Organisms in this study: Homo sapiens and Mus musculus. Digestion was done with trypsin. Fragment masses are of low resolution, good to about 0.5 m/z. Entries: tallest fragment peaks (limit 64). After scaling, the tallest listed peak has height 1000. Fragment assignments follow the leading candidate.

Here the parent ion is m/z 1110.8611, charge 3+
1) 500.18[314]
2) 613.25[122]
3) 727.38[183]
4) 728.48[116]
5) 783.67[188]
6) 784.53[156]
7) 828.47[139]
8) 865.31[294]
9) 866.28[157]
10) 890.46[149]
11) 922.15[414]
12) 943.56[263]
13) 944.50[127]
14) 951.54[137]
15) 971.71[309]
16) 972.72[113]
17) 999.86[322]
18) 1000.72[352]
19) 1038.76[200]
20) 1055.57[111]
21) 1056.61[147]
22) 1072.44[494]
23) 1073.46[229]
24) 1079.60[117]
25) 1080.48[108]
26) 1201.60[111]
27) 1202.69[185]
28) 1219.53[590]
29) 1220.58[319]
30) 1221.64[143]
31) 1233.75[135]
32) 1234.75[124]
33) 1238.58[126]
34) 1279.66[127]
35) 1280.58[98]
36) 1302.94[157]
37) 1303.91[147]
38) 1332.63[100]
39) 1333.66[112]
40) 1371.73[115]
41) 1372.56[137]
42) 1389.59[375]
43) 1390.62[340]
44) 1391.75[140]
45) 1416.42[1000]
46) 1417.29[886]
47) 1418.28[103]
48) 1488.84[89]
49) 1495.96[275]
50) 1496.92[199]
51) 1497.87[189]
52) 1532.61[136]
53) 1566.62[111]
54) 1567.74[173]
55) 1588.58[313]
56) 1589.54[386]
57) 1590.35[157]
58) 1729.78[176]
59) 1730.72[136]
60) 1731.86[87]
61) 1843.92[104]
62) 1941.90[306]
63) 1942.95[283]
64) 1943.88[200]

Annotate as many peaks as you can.
y4 (500.18), y5 (613.25), y6 (727.38), y7 (828.47), y9 (1072.44), y10 (1219.53), y11 (1332.63), y12 (1389.59), b9 (951.54), b10 (1079.60), b12 (1279.66), b15 (1566.62), b16 (1729.78), b16++ (865.31), b17++ (922.15), b18 (1941.90), b18++ (971.71), b19++ (999.86), b20++ (1056.61), b24++ (1302.94), b26++ (1416.42), b29++ (1588.58), y10-H2O (1201.60), y12-NH3 (1372.56), y22-NH3++ or y22-H2O++ (1238.58), y9 isotope (1073.46), y10 isotope (1220.58), b12 isotope (1280.58), y12 isotope (1390.62), b16 isotope (1730.72), b18 isotope (1942.95)

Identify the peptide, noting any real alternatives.
FQSSAVM(ox)ALQEASEAYLVGLFEDTNLC(cam)AIH 99%

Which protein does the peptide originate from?
Histone H3.2 (H3C15, Q71DI3, Homo sapiens), residues 85 to 114; number of other genes with the same peptide: 2.

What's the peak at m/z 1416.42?
mz=1416.42; ion=b26++; description=the first 26 residues (FQSSAVMALQEASEAYLVGLFEDTNL), charge 2+

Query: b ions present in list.
b9, b10, b12, b15, b16, b17, b18, b19, b20, b24, b26 and b29.

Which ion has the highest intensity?
The ion b26++ gives the peak at m/z 1416.42; it corresponds to the first 26 residues (FQSSAVMALQEASEAYLVGLFEDTNL), charge 2+.